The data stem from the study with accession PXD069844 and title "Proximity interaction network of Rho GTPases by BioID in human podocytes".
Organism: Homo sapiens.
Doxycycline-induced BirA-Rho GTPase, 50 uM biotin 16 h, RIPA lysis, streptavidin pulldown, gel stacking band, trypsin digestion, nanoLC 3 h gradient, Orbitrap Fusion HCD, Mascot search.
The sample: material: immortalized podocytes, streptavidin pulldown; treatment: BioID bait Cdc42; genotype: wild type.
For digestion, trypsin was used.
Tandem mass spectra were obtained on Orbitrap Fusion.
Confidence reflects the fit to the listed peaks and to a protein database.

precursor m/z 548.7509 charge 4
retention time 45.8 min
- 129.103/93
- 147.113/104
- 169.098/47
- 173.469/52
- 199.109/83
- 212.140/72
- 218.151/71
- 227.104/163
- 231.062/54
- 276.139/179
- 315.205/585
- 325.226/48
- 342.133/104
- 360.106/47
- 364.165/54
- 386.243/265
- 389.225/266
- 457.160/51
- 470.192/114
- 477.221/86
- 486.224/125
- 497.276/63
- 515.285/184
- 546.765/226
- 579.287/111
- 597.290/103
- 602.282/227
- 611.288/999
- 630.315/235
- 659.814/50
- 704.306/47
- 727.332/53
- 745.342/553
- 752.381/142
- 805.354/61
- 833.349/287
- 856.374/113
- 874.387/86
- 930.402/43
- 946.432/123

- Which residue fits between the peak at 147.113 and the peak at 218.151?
  Spacing 71.038 -> alanine (A), residue mass 71.037.

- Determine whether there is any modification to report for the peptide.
  Yep: oxidation on M1.

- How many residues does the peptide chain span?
  Its length is 20 residues.

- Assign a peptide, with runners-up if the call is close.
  {"M[Oxidation]KLPEHPEGGEPEDDEAPAK": 0.99}

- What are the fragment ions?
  {"147.113": "y1", "218.151": "y2", "315.205": "y3", "386.243": "y4", "515.285": "y5", "630.315": "y6", "745.342": "y7", "874.387": "y8", "486.224": "y9^2", "276.139": "b2", "389.225": "b3", "752.381": "b6", "546.765": "b10^2", "611.288": "b11^2", "659.814": "b12^2", "129.103": "y1-H2O", "497.276": "y5-H2O", "727.332": "y7-H2O", "856.374": "y8-H2O", "477.221": "y9-H2O^2", "212.140": "b2-CH4SO", "325.226": "b3-CH4SO", "602.282": "b11-H2O^2", "930.402": "b17-H2O^2", "169.098": "internal-AP", "199.109": "internal-PE-CO", "227.104": "internal-PE", "231.062": "internal-DD", "342.133": "internal-PED", "360.106": "internal-EDD", "364.165": "internal-PEH", "457.160": "internal-PEDD", "470.192": "internal-PEGGE"}

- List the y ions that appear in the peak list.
  y1, y2, y3, y4, y5, y6, y7, y8 and y9.

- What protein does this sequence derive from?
  Cell growth-regulating nucleolar protein (LYAR, Q9NX58), residues 287 to 306.

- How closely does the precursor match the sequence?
  By calculation the m/z is 548.7508, which means an error of +0.3 ppm.

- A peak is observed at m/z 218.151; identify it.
  The ion observed at m/z 218.151 is y2. It represents the last 2 residues (AK), charge 1+.